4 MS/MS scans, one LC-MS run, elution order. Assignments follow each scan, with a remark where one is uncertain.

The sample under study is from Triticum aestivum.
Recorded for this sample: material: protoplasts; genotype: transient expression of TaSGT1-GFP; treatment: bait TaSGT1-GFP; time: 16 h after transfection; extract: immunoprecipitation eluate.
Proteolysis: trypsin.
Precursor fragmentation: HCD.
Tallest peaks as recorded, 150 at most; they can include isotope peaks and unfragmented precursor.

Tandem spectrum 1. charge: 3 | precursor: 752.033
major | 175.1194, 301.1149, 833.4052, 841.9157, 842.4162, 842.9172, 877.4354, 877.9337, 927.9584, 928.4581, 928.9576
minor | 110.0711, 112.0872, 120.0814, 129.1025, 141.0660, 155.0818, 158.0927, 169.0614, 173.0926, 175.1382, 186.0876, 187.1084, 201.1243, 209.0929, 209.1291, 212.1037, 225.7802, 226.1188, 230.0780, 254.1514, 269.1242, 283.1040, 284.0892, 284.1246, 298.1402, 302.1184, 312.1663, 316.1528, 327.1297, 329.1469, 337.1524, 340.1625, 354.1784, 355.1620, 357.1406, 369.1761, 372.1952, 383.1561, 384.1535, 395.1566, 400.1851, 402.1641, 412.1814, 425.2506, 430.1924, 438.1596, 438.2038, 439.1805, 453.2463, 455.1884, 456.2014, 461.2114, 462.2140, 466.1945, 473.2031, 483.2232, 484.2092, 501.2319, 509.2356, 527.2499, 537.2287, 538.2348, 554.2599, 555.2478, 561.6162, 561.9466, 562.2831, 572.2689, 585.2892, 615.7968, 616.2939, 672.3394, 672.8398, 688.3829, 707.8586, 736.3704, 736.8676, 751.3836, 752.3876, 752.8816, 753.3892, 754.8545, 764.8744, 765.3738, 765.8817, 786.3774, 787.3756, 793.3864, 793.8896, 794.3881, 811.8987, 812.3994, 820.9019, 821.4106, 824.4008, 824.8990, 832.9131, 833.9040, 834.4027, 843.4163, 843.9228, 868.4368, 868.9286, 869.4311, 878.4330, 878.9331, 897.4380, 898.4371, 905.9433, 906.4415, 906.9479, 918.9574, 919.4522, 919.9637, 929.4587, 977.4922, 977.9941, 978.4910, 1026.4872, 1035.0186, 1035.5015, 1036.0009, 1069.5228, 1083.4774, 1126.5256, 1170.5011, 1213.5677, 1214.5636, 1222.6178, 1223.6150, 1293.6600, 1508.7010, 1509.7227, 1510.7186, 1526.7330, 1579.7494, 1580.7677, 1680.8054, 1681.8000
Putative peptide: ANDVTAPGGGALSGGSRPVEGGGDR (0.99)
Molecular formula: C90H148N32O36
Theoretical neutral mass: 2253.0734 Da
Intensity explained: 82%
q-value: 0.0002
Peak identities: y19 2+ at 841.9157 | y19 2+ iso1 at 842.4162 | y21 2+ at 927.9584 | y21 2+ iso1 at 928.4581 | y19 2+ iso2 at 842.9172 | b3 at 301.1149 | y20 2+ iso1 at 877.9337 | y20 2+ at 877.4354 | y21 2+ iso2 at 928.9576 | y1 at 175.1194 | y19-NH3 2+ at 833.4052 | y19 2+ iso3 at 843.4163 | y20 2+ iso2 at 878.4330 | b2 at 186.0876 | y18 2+ at 793.3864 | y19-NH3 2+ iso1 at 833.9040 | y5 at 461.2114 | y18 2+ iso1 at 793.8896 | y22 2+ iso1 at 977.9941 | y8 at 786.3774 | y21 2+ iso3 at 929.4587 | ND internal at 230.0780 | b3 iso1 at 302.1184 | y22 2+ at 977.4922 | b3-NH3 at 284.0892 | PGGGA internal at 340.1625 | y17 2+ at 764.8744 | y20 2+ iso3 at 878.9331 | y19-NH3 2+ iso2 at 834.4027 | y13-NH3 at 1213.5677 | DVT-H2O internal at 298.1402 | y17 2+ iso1 at 765.3738 | b5 at 501.2319 | y20-NH3 2+ at 868.9286 | b5-H2O at 483.2232 | b6 at 572.2689 | b6-H2O at 554.2599 | b2-NH3 at 169.0614 | y18 2+ iso2 at 794.3881 | b4 at 400.1851 | y22 2+ iso2 at 978.4910 | y8 iso1 at 787.3756 | DVT internal at 316.1528 | b20 2+ at 897.4380 | PG internal at 155.0818 | NDV internal at 329.1469 | b5-NH3 at 484.2092 | y21-H2O 2+ at 918.9574 | y14 2+ at 672.3394 | b6-NH3 at 555.2478 | y20-NH3 2+ iso1 at 869.4311 | y14 2+ iso1 at 672.8398 | y21-H2O 2+ iso1 at 919.4522 | b3-H2O at 283.1040 | TA internal at 173.0926 | y5 iso1 at 462.2140 | APG internal at 226.1188 | y12-NH3 at 1126.5256 | y13-NH3 iso1 at 1214.5636 | y15 2+ at 707.8586 | y13 2+ at 615.7968 | y20-H2O 2+ at 868.4368 | Imm-R-NH3 at 112.0872 | y16 2+ at 736.3704 | y16 2+ iso1 at 736.8676 | a2 at 158.0927 | b4-NH3 at 383.1561 | y13 2+ iso1 at 616.2939 | VT internal at 201.1243 | PGGGAL internal at 453.2463 | PGGG internal at 269.1242 | y23-NH3 2+ at 1026.4872 | y17 2+ iso2 at 765.8817 | PGG internal at 212.1037 | NDVT internal at 430.1924

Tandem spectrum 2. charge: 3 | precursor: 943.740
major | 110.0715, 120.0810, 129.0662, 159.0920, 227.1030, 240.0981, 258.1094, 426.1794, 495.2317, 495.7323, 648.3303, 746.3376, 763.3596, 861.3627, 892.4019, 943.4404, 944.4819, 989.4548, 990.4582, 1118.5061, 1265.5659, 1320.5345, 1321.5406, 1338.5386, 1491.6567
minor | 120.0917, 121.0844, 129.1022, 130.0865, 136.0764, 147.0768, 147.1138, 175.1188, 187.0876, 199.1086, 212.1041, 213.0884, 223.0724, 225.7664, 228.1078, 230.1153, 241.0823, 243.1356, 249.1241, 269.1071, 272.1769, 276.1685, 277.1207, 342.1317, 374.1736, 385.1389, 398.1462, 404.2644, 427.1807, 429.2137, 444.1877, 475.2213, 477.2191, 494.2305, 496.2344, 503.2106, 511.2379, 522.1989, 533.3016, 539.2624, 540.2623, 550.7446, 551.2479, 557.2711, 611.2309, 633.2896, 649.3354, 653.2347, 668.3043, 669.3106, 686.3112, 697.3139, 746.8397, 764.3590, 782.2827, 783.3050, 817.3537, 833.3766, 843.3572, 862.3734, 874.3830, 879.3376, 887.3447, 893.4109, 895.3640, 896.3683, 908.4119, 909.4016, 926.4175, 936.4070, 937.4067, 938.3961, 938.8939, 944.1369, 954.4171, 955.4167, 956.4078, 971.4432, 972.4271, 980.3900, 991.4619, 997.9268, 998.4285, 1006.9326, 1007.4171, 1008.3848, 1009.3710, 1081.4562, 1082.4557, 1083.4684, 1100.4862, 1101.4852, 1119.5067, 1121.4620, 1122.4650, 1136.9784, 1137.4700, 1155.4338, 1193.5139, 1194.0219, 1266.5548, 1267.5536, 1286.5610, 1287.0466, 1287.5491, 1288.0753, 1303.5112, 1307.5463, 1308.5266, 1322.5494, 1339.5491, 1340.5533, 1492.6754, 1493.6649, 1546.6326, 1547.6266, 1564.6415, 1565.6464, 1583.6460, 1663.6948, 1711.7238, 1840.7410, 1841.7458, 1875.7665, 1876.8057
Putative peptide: EQWLEMHPDGDPEFEPEDDETRK (0.99)
Molecular formula: C121H173N31O46S
Theoretical neutral mass: 2828.1872 Da
Intensity explained: 75%
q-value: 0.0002
Peak identities: y8 at 989.4548 | Imm-F at 120.0810 | y8 iso1 at 990.4582 | y8 2+ at 495.2317 | b2 at 258.1094 | Imm-W at 159.0920 | PE internal at 227.1030 | b2-H2O at 240.0981 | y6 at 763.3596 | y12 at 1491.6567 | y5 at 648.3303 | y9 at 1118.5061 | Imm-H at 110.0715 | y8 2+ iso1 at 495.7323 | b11 at 1338.5386 | y10 at 1265.5659 | b3-H2O at 426.1794 | b11-H2O at 1320.5345 | y7 at 892.4019 | y12 2+ at 746.3376 | b11-H2O iso1 at 1321.5406 | y4 at 533.3016 | b11 iso1 at 1339.5491 | y3 at 404.2644 | y1-H2O at 129.1022 | PE-CO internal at 199.1086 | y8 iso2 at 991.4619 | b3 at 444.1877 | y9-H2O 2+ at 550.7446 | b7 at 954.4171 | y9 iso1 at 1119.5067 | LEM internal at 374.1736 | y16 at 1875.7665 | PDGD internal at 385.1389 | y9-H2O at 1100.4862 | y21 2+ at 1286.5610 | y16 2+ at 938.3961 | EF internal at 277.1207 | a7 at 926.4175 | PEFE internal at 503.2106 | y20 2+ at 1193.5139 | b7-H2O at 936.4070 | y8-H2O at 971.4432 | b13-H2O at 1546.6326 | WLE internal at 429.2137 | b13 at 1564.6415 | b2-NH3 at 241.0823 | y8-NH3 at 972.4271 | b7 iso1 at 955.4167 | b13 iso1 at 1565.6464 | b5-H2O at 668.3043 | b13-H2O iso1 at 1547.6266 | y7 iso1 at 893.4109 | y17-H2O 2+ iso1 at 998.4285 | b4-H2O at 539.2624 | y16 2+ iso1 at 938.8939 | y19 2+ at 1136.9784 | y9-H2O 2+ iso1 at 551.2479 | b11-H2O iso2 at 1322.5494 | LEMH internal at 511.2379 | DPE internal at 342.1317 | EF-CO internal at 249.1241 | y8 2+ iso2 at 496.2344 | b15 iso1 at 1841.7458 | b15 at 1840.7410 | y7-H2O at 874.3830 | y12 2+ iso1 at 746.8397 | y17-H2O 2+ at 997.9268 | b3-H2O iso1 at 427.1807 | b6 at 817.3537 | y20 2+ iso1 at 1194.0219 | y17 2+ at 1006.9326 | MH internal at 269.1071 | b11 iso2 at 1340.5533 | Imm-F iso1 at 121.0844 | b7-H2O iso1 at 937.4067 | y5 iso1 at 649.3354 | b5 at 686.3112 | y6 iso1 at 764.3590 | a2 at 230.1153 | y1 at 147.1138 | PDGDPE internal at 611.2309 | b4 at 557.2711 | y1-NH3 at 130.0865 | y14 at 1663.6948 | LE internal at 243.1356 | b14 at 1711.7238 | y10 2+ at 633.2896 | y9-H2O iso1 at 1101.4852 | b4-H2O iso1 at 540.2623 | PE internal iso1 at 228.1078 | PD internal at 213.0884

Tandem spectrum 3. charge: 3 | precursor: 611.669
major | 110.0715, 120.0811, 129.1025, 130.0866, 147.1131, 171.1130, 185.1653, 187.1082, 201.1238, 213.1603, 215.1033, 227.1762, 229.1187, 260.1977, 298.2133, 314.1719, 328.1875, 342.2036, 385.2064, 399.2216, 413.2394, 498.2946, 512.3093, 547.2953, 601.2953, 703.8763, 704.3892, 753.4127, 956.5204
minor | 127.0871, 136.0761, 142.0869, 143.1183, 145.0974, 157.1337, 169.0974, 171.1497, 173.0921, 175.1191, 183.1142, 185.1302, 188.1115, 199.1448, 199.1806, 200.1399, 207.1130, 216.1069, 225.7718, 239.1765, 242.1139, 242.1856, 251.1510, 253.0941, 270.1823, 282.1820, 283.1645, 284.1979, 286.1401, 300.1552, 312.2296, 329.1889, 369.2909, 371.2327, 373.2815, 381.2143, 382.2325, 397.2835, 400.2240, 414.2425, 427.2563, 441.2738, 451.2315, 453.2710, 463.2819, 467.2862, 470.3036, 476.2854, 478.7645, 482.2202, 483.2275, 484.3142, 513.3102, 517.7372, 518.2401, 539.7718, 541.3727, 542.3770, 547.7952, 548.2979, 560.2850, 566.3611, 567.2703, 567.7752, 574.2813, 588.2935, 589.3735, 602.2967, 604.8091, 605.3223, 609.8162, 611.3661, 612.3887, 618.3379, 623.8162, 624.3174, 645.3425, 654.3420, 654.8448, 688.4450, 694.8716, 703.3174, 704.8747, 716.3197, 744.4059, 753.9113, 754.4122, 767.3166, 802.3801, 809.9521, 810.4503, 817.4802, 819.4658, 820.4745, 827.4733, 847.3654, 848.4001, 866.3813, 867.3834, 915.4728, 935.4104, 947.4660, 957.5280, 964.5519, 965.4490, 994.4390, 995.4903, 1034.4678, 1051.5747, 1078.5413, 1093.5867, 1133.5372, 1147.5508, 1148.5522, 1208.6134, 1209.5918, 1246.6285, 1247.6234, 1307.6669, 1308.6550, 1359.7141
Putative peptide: DVLVVVDHHDYPALLK (0.99)
Molecular formula: C85H133N21O24
Theoretical neutral mass: 1831.9832 Da
Intensity explained: 47%
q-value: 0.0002
Peak identities: a2 at 187.1082 | b2 at 215.1033 | VVVD internal at 413.2394 | b3 at 328.1875 | y1 at 147.1131 | y12 2+ at 703.8763 | VVV internal at 298.2133 | y2 at 260.1977 | y1-H2O at 129.1025 | Imm-H at 110.0715 | y1-NH3 at 130.0866 | VVD internal at 314.1719 | y8 at 956.5204 | y9 2+ at 547.2953 | y13 2+ at 753.4127 | y11 2+ at 654.3420 | y5 at 541.3727 | y7 at 819.4658 | b4 at 427.2563 | y13 2+ iso1 at 753.9113 | a2 iso1 at 188.1115 | y14 2+ at 809.9521 | y14 2+ iso1 at 810.4503 | Imm-Y at 136.0761 | y9 2+ iso1 at 547.7952 | VVVD internal iso1 at 414.2425 | y10 2+ at 604.8091 | b2 iso1 at 216.1069 | PAL internal at 282.1820 | y8 iso1 at 957.5280 | y11 2+ iso1 at 654.8448 | VLV internal at 312.2296 | y10 at 1208.6134 | y9 at 1093.5867 | y3 at 373.2815 | y12-H2O 2+ at 694.8716 | y7 iso1 at 820.4745 | y8 2+ at 478.7645 | y2-H2O at 242.1856 | y13 2+ iso2 at 754.4122 | b3 iso1 at 329.1889 | y5 iso1 at 542.3770 | y11 at 1307.6669 | y11-H2O 2+ at 645.3425 | y9 2+ iso2 at 548.2979 | VVDH internal at 451.2315 | y13-H2O 2+ at 744.4059
Another precursor seems to contribute: ATSFEVISTLR/2 at m/z 612.34, with b2 at 173.0921 | y1 at 175.1191 | y4 at 476.2854 | y7 at 817.4802 | y8 at 964.5519 | y9 at 1051.5747

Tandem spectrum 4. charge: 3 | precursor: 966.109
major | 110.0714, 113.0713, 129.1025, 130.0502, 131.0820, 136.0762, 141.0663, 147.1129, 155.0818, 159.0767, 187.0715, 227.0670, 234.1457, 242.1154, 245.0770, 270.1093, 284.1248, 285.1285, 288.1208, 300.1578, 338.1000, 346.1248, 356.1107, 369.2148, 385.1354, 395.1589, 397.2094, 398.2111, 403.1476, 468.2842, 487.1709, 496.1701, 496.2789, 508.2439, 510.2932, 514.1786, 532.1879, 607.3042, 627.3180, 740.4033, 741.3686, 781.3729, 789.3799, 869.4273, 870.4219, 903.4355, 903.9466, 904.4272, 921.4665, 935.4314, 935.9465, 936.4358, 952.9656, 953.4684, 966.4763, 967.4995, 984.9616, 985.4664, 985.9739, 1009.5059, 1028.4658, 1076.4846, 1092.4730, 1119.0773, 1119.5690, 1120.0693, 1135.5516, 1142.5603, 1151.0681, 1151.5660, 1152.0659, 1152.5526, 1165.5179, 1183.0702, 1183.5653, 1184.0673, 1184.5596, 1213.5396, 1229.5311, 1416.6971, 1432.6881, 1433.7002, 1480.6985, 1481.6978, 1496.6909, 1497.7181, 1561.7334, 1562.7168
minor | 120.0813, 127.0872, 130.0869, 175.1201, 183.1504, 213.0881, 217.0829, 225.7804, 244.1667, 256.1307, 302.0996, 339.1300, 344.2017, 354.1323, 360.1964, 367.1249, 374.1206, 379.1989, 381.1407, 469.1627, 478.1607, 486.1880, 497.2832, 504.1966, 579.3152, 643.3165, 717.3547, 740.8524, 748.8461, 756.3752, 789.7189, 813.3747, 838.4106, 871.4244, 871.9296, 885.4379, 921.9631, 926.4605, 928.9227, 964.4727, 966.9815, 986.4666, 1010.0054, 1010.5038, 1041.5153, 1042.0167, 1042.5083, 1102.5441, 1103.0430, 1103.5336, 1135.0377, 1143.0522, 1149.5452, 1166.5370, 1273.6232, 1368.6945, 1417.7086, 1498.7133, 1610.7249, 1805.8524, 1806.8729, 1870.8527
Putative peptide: GTEDEPGEIVMIEGPIHSSNM[Oxidation]M[Oxidation]LYSK (0.65); GTEDEPGEIVM[Oxidation]IEGPIHSSNM[Oxidation]MLYSK (0.20); GTEDEPGEIVM[Oxidation]IEGPIHSSNMM[Oxidation]LYSK (0.15)
The fragments leave the site open.
Peak identities for the leading candidate: y3 at 397.2094 | EPG internal at 284.1248 | y21-CH4SO 2+ iso1 at 1151.5660 | b3-H2O at 270.1093 | y21 2+ iso1 at 1183.5653 | b2-H2O at 141.0663 | y21-CH4SO 2+ at 1151.0681 | b2 at 159.0767 | PGEIV internal at 496.2789 | b4-H2O at 385.1354 | y1-H2O at 129.1025 | y21-CH4SO 2+ iso2 at 1152.0659 | y2 at 234.1457 | y21 2+ at 1183.0702 | a2 at 131.0820 | y21 2+ iso2 at 1184.0673 | b4 at 403.1476 | b5-H2O at 514.1786 | y17 2+ iso1 at 985.4664 | Imm-Y at 136.0762 | PGEIVM internal at 627.3180 | y17 2+ at 984.9616 | y17-CH4SO 2+ at 952.9656 | y3 iso1 at 398.2111 | y1 at 147.1129 | y16-CH4SO 2+ at 903.4355 | y17-CH4SO 2+ iso1 at 953.4684 | Imm-H at 110.0714 | b5 at 532.1879 | y13-CH4SO at 1432.6881 | y21 2+ iso3 at 1184.5596 | GEI internal at 300.1578 | TED internal at 346.1248 | y4 at 510.2932 | y9 at 1092.4730 | b3 at 288.1208 | y16 2+ at 935.4314 | y18-CH4SO 2+ at 1009.5059 | y17 2+ iso2 at 985.9739 | y10 at 1229.5311 | y13-CH4SO iso1 at 1433.7002 | y14-CH4SO at 1561.7334 | EDE-H2O internal at 356.1107 | y13 at 1496.6909 | y14-CH4SO 2+ at 781.3729 | EPG internal iso1 at 285.1285 | y13 2+ at 748.8461 | y18 2+ iso1 at 1042.0167 | y1-NH3 at 130.0869 | y14 2+ at 813.3747 | a5 at 504.1966 | y16-CH4SO at 1805.8524 | y18-CH4SO 2+ iso1 at 1010.0054 | EDE internal at 374.1206 | y3-H2O at 379.1989 | PGEIV internal iso1 at 497.2832 | y18 2+ at 1041.5153 | y18-CH4SO 2+ iso2 at 1010.5038 | IVM internal at 344.2017